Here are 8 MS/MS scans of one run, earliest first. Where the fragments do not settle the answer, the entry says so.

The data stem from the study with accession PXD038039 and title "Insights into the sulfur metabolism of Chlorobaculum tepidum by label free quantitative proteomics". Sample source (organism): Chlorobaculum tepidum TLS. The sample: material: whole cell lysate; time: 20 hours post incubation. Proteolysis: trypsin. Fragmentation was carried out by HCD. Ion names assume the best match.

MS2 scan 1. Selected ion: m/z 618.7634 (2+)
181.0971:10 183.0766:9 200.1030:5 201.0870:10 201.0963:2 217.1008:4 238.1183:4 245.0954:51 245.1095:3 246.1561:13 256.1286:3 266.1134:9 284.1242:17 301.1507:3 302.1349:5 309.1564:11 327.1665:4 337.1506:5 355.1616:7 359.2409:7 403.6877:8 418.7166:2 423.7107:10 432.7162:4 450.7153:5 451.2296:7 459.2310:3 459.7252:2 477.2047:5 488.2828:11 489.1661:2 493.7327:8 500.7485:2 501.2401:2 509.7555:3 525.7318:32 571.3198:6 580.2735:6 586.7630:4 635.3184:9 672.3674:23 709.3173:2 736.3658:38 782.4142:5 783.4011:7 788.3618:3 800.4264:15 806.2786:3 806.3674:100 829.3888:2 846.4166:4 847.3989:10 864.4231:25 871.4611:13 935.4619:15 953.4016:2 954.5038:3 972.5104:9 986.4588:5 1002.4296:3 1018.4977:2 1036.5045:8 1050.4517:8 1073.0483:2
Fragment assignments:
451.23 y3
580.27 y4
709.32 y5
355.16 y5++
806.37 y6
403.69 y6++
953.40 y7
477.20 y7++
1050.45 y8
525.73 y8++
284.12 b3
788.36 y6-H2O
986.46 y8-CH4SO
493.73 y8-CH4SO++
266.11 b3-H2O
256.13 a3
586.76 p-CH4SO++
Best match: GEPM[Oxidation]PEEP[Oxidation]YR
Match probability: 65%
Other candidates: none

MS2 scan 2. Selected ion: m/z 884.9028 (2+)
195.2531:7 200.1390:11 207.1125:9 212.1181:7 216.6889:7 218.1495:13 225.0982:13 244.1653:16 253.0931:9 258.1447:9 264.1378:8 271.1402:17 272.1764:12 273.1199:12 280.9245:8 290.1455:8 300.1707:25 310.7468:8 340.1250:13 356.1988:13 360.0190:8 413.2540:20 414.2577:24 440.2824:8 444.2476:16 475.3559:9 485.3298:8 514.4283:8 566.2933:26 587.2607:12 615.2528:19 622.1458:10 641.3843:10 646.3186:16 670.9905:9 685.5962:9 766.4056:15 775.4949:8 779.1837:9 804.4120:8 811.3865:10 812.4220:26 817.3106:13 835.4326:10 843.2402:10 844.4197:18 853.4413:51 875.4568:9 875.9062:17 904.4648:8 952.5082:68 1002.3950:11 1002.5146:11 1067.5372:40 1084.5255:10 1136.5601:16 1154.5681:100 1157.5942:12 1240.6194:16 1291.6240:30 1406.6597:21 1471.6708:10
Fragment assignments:
290.15 y2
566.29 y4
766.41 y6
853.44 y7
952.51 y8
1067.54 y9
1154.57 y10
1291.62 y11
646.32 y11++
1406.66 y12
615.25 b5
817.31 b7
273.12 y2-NH3
835.43 y7-H2O
1136.56 y10-H2O
207.11 a2
587.26 a5
875.91 p-H2O++
225.10 internal-HS
253.09 internal-DH
340.13 internal-DHS
Best match: FSQDHSDVSSLYLDR
Match probability: 90%
Other candidates: none
Explained intensity: 52% | Protein's organism: Chlorobaculum tepidum

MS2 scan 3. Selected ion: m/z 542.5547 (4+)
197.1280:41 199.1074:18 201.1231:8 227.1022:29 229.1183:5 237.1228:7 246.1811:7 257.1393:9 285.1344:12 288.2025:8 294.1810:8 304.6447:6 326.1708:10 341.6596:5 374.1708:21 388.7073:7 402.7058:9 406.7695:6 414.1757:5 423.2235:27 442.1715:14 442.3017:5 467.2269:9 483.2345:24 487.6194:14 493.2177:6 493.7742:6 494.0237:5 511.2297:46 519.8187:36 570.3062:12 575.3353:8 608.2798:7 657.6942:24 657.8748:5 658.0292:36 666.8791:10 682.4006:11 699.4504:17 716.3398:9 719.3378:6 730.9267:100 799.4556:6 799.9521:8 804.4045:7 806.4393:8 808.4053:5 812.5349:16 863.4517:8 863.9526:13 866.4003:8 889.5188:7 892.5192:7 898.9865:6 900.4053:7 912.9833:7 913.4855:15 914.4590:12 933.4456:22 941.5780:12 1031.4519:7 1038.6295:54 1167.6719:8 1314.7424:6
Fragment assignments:
246.18 y2
442.30 y4
699.45 y6
812.53 y7
406.77 y7++
941.58 y8
1038.63 y9
519.82 y9++
1167.67 y10
682.40 y12++
730.93 y13++
487.62 y13+++
799.46 y14++
657.69 y17+++
197.13 b2
294.18 b3
423.22 b4
804.40 b7
402.71 b7++
863.45 b15++
575.34 y10-H2O++
199.11 internal-PE-CO
201.12 internal-VE-CO
227.10 internal-PE
229.12 internal-VE
257.14 internal-FH-CO
285.13 internal-FH
326.17 internal-VPE
374.17 internal-PEF
414.18 internal-EFH
511.23 internal-PEFH
608.28 internal-PEFHP
658.03 y17+++ isotope
799.95 y14++ isotope
863.95 b15++ isotope
Best match: PVPEFHPPVEPEITRPVVK
Match probability: 99%
Other candidates: none
Explained intensity: 72% | Protein's organism: Chlorobaculum tepidum

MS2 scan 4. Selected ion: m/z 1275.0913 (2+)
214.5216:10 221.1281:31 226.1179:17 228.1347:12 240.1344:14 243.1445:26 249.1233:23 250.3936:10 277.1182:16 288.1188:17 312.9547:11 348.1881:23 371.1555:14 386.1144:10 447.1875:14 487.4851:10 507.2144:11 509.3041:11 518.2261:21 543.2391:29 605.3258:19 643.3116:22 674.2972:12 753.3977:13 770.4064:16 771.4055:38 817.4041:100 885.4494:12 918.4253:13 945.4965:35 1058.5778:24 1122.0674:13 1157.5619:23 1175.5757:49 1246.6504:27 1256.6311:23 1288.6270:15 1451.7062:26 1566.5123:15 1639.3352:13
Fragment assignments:
348.19 y3
605.33 y6
817.40 y8
945.50 y9
1058.58 y10
1288.63 y12
1451.71 y13
249.12 b2
447.19 b4-H2O
518.23 b5-H2O
221.13 a2
288.12 internal-SEA
371.16 internal-PDAS
Best match: TFSEAFDEGIYDDLKPDASVNSK selected as M+1
Match probability: 90%
Other candidates: none
Explained intensity: 43% | Protein's organism: Chlorobaculum tepidum

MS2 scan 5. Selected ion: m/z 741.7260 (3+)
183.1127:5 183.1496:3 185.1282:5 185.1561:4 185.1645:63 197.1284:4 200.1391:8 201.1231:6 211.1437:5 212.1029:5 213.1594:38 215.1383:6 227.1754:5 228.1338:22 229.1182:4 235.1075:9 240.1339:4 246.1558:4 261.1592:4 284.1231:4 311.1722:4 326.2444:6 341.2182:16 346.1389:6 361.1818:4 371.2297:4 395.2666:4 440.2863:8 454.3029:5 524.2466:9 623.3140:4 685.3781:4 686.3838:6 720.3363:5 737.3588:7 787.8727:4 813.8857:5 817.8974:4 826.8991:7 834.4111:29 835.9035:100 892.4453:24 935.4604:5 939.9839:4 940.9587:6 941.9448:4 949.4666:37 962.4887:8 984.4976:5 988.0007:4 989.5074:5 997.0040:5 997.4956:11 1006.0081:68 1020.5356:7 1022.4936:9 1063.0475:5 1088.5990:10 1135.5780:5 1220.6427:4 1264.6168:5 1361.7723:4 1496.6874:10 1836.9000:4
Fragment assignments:
361.18 y3
524.25 y4
623.31 y5
737.36 y6
834.41 y7
935.46 y8
1022.49 y9
1135.58 y10
835.90 y15++
892.45 y16++
949.47 y17++
1006.01 y18++
213.16 b2
326.24 b3
440.29 b4
1088.60 b10
720.34 y6-NH3
826.90 y15-H2O++
940.96 y17-NH3++
997.00 y18-H2O++
997.50 y18-NH3++
185.16 a2
183.11 internal-TV-H2O
183.15 internal-LP-CO
200.14 internal-LN-CO
201.12 internal-TV
211.14 internal-LP
212.10 internal-PN
227.18 internal-IL
228.13 internal-LN
235.11 internal-YA
311.17 internal-PNV
341.22 internal-ILN
454.30 internal-ILNL
Best match: VILNLPSTVELSTPNVYADR, carrying a sodium ion in place of a proton (+21.982 Da) at an undetermined site
Match probability: 90%
Other candidates: none
Protein's organism: Chlorobaculum tepidum

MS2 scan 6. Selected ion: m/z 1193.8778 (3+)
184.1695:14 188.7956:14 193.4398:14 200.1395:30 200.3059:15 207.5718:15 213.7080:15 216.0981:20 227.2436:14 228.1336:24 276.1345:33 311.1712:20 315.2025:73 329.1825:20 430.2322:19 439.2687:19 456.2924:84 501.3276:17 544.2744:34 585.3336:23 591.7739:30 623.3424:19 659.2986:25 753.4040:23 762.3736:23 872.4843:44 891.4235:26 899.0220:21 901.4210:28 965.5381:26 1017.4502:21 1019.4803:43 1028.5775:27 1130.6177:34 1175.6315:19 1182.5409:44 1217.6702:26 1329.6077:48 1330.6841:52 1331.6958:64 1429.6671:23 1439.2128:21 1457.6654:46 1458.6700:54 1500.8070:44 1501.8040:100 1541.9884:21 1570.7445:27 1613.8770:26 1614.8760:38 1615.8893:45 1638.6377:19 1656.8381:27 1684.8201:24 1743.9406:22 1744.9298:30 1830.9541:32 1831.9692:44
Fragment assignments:
315.20 y3
430.23 y4
544.27 y5
659.30 y6
901.42 y8
762.37 b6
891.42 b7
1019.48 b8
1182.54 b9
591.77 b9++
1329.61 b10
1457.67 b11
1570.74 b12
200.14 y2-H2O
1429.67 a11
1458.67 b11 isotope
Best match: FDRLTEEQYFQIITEYEDNQDLEDNDPAK selected as M+1
Match probability: 85%
Other candidates: none
Explained intensity: 32% | Protein's organism: Chlorobaculum tepidum

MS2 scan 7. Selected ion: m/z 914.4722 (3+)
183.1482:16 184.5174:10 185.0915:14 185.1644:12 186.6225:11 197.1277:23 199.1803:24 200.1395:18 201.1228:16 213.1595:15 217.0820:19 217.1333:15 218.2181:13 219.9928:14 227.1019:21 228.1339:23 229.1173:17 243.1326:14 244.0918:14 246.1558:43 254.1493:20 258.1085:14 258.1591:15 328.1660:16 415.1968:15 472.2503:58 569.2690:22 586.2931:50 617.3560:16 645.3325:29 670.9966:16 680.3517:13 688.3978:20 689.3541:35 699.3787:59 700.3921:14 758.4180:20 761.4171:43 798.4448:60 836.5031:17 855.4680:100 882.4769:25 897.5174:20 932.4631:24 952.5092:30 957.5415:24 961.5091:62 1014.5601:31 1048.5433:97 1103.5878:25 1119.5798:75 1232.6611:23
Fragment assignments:
246.16 y2
472.25 y4
586.29 y5
699.38 y6
798.44 y7
961.51 y8
1048.54 y9
1119.58 y10
1232.66 y11
761.42 b7
957.54 b9
1014.56 b10
689.35 b13++
569.27 y5-NH3
680.35 b13-H2O++
185.16 internal-VL-CO
197.13 internal-PV
200.14 internal-LN-CO
201.12 internal-VE-CO
213.16 internal-VL
217.08 internal-DT
227.10 internal-PE
228.13 internal-LN
229.12 internal-VE
243.13 internal-EL
254.15 internal-PVG
Best match: KYGVELAPVGFDTMLASYVLNPEAR selected as M+1
Match probability: 99%
Other candidates: none
Explained intensity: 62% | Protein's organism: Chlorobaculum tepidum

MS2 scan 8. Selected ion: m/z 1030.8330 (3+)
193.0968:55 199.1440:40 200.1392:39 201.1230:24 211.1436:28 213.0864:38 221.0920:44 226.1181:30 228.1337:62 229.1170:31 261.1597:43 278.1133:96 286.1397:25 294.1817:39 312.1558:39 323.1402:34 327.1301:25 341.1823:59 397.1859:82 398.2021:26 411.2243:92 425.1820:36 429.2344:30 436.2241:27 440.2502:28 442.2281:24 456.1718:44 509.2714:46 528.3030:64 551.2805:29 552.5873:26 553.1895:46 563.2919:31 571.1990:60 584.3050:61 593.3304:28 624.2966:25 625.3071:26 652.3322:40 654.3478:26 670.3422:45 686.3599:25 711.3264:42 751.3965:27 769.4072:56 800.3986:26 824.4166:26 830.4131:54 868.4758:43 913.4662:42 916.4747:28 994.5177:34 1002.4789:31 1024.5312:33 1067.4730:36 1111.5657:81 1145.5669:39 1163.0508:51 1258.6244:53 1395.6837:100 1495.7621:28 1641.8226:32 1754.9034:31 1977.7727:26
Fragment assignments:
294.18 y2
509.27 y4
624.30 y5
711.33 y6
824.42 y7
1024.53 y9
1111.57 y10
1258.62 y11
1395.68 y12
1641.82 y14
1754.90 y15
1163.05 y21++
221.09 b2
278.11 b3
425.18 b4
193.10 a2
397.19 a4
327.13 internal-NPD
429.23 internal-IISD
456.17 internal-PDGGE
571.20 internal-PDGGED
Best match: GYGFILNPDGGEDIFVHFSSIISDQSFK selected as M+1
Match probability: 90%
Other candidates: GYGFILN[Deamidated]PDGGEDIFVHFSSIISDQSFK, 10%
The extra dalton could be deamidation or an isotope peak.
Explained intensity: 39% | Protein's organism: Chlorobaculum tepidum